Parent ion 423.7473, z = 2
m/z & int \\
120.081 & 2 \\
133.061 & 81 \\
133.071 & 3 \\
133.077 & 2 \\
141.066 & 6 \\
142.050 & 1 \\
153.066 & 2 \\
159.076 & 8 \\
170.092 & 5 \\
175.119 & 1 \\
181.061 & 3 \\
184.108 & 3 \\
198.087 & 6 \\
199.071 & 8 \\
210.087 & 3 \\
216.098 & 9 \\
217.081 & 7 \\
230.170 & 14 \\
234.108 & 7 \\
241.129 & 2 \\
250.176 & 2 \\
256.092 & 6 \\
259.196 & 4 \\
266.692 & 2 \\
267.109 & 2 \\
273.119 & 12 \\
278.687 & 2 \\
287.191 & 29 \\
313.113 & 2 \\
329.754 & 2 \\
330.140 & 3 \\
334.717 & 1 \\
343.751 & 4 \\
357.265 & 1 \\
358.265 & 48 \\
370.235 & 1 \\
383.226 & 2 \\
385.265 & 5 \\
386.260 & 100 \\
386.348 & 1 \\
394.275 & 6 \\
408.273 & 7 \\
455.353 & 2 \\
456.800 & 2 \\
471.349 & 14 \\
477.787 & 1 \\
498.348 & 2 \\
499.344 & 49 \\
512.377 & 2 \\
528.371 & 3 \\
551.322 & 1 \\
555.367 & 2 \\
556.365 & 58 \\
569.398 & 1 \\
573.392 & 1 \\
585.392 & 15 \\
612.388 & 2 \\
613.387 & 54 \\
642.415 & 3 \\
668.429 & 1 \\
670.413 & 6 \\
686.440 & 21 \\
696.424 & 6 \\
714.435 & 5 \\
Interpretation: (tmt)-GVLGGTN [confident, 98%]
Mods: a TMT 6/10/11-plex tag on the N-terminus; Chemical formula: C33[13C]4H64N9[15N]O12; Precursor mass error: -1.1 ppm; Bond coverage: 6 of 6
Annotation: y1 = 133.061, y2 = 234.108, b1 = 287.191, b2 = 386.260, b3 = 499.344, b4 = 556.365, b5 = 613.387, b6 = 714.435, y2-H2O = 216.098, y2-NH3 = 217.081, y3-H2O = 273.119, y4-H2O = 330.140, b6-H2O = 696.424, a1 = 259.196, a2 = 358.265, a3 = 471.349, a4 = 528.371, a5 = 585.392, a6 = 686.440, internal GT-H2O = 141.066, internal GT = 159.076, tag ion = 230.170

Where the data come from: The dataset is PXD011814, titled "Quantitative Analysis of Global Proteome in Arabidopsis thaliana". Origin (species): Arabidopsis thaliana. Sample details: material: seedling. Digestion enzyme: trypsin. Spectra from Q Exactive, fragmentation method HCD.